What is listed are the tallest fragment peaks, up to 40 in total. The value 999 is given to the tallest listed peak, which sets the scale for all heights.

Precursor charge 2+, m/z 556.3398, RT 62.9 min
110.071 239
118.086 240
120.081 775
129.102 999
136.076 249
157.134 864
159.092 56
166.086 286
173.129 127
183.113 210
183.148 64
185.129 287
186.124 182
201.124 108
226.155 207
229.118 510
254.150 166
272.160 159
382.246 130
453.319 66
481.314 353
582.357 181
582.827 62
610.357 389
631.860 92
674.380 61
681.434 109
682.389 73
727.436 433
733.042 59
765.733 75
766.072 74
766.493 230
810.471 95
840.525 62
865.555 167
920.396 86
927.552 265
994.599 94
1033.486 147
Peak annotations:
y1 +V 118.09
y7 727.44
y8 +L 840.53
y9 +S 927.55
b2 +AI 185.13
b3 +S 272.16
b9 865.56
b10 +E 994.60
y2-H2O 229.12
b3-H2O 254.15
a2 157.13
internal PKGV 382.25
internal PKGVV 481.31
internal PKGVVE 610.36
Putative IDs:
1) AISLPKGVVEV (0.99)
Mods: none; Chemical formula: C51H90N12O15; Theoretical neutral mass: 1110.6649 Da; Matched intensity: 46%; Protein: Serpin H1 (SERPINH1, P50454); Location: 303-313; Protein's organism: Homo sapiens; Neutral mass: 1110.665 Da

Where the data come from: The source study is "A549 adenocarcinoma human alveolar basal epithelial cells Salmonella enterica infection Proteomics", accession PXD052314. The study covers Escherichia coli and Homo sapiens. Conditions of this sample: strain: A549; material: cells. Measurement was carried out with no protease digestion. Instrument and fragmentation method: Orbitrap Exploris 480, HCD.